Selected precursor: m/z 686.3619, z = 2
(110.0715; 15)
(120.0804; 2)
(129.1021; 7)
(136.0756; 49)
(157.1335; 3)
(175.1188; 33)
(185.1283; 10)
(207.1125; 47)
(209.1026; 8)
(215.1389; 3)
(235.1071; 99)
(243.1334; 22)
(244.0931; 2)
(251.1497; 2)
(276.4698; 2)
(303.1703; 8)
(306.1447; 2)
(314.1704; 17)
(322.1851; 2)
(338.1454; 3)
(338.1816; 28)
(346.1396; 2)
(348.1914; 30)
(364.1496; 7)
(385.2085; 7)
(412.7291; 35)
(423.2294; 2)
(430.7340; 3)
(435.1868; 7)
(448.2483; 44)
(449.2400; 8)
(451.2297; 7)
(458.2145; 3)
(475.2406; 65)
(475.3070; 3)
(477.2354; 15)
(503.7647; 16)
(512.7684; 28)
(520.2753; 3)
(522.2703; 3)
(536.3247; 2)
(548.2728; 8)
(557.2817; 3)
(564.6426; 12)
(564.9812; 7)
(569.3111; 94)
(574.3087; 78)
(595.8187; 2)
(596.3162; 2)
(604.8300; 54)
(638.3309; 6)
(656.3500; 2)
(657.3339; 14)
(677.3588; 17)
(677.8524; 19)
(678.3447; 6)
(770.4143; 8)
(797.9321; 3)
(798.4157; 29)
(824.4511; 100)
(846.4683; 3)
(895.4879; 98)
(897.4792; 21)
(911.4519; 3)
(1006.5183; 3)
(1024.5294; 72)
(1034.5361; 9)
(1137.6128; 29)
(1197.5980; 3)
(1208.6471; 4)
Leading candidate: YALEAHLVHYR
Probability correct: 99%
Elemental formula: C64H94N18O16
Theoretical neutral mass: 1370.7095 Da
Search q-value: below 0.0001
Assignments: 824.4511 (y6), 235.1071 (b2), 895.4879 (y7), 569.3111 (y9^2+), 574.3087 (y4), 1024.5294 (y8), 475.2406 (y3), 604.8300 (y10^2+), 136.0756 (immonium Y), 207.1125 (a2), 448.2483 (y7^2+), 412.7291 (y6^2+), 175.1188 (y1), 348.1914 (b3), 798.4157 (b7), 1137.6128 (y9), 338.1816 (y2), 512.7684 (y8^2+), 243.1334 (LE internal), 897.4792 (b8), 677.8524 (precursor-NH3^2+), 314.1704 (ALE internal), 677.3588 (precursor-H2O^2+), 503.7647 (y8-H2O^2+), 477.2354 (b4), 110.0715 (immonium H), 185.1283 (AL internal), 1034.5361 (b9), 209.1026 (AH internal), 548.2728 (b5), 449.2400 (b8^2+), 770.4143 (a7), 385.2085 (ALEA internal), 451.2297 (LEAH internal), 1208.6471 (y10), 520.2753 (a5), 1006.5183 (y8-H2O), 215.1389 (LE-CO internal), 1197.5980 (b10), 338.1454 (EAH internal), 557.2817 (y4-NH3), 157.1335 (AL-CO internal), 458.2145 (y3-NH3), 596.3162 (y10-NH3^2+), 251.1497 (HL internal), 595.8187 (y10-H2O^2+), 322.1851 (AHL internal)

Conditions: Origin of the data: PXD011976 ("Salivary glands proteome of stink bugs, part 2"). Sample source (organism): Nezara viridula. Experimental condition: material: salivary glands; sex and stage: mature female; extract: soluble protein extract, trypsin digest. Proteins were digested with trypsin. Instrument used: Q Exactive Plus.